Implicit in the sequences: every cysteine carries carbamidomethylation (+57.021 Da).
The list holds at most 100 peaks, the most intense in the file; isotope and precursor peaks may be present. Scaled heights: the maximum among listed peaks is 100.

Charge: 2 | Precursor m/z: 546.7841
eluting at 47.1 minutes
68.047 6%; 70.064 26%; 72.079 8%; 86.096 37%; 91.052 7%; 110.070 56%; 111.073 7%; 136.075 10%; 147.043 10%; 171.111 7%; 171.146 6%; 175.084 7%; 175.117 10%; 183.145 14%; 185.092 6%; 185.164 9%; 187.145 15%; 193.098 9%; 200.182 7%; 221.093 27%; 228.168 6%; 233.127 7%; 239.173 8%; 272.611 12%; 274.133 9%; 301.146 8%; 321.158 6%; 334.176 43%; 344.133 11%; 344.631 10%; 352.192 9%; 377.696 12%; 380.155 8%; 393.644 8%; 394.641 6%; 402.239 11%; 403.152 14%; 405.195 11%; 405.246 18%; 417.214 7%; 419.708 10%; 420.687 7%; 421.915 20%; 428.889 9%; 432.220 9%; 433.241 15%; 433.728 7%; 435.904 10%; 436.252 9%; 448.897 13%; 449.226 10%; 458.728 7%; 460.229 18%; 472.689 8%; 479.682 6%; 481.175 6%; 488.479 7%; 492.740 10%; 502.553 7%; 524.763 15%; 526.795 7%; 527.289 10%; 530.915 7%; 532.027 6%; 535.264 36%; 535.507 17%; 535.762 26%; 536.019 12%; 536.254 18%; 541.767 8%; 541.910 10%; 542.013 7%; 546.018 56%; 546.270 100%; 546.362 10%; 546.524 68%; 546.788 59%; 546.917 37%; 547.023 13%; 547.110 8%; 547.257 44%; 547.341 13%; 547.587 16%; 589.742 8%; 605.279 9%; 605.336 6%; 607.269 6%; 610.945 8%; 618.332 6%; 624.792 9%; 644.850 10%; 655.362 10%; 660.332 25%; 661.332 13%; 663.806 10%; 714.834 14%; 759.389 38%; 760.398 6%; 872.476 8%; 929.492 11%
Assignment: YGLVIDQER - 0.90
Molecular formula: C48H77N13O16
Calculated monoisotopic mass: 1091.5611 Da
Protein: 4Fe-4S dicluster domain-containing protein (hmoA, I3R6N9)
Species: Haloferax mediterranei
Labelled peaks:
175.117 y1+
432.220 y3+
274.133 y4++
660.332 y5+
759.389 y6+
872.476 y7+
929.492 y8+
221.093 b2+
334.176 b3+
433.241 b4+
193.098 a2+
405.246 a4+
546.788 p++
72.079 immonium V
86.096 immonium L/I
136.075 immonium Y
661.332 y5+ isotope
760.398 y6+ isotope

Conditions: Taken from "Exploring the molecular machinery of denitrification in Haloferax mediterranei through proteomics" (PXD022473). Organism of origin: Haloferax mediterranei ATCC 33500. Digestion protease: trypsin. The data were collected using CID fragmentation.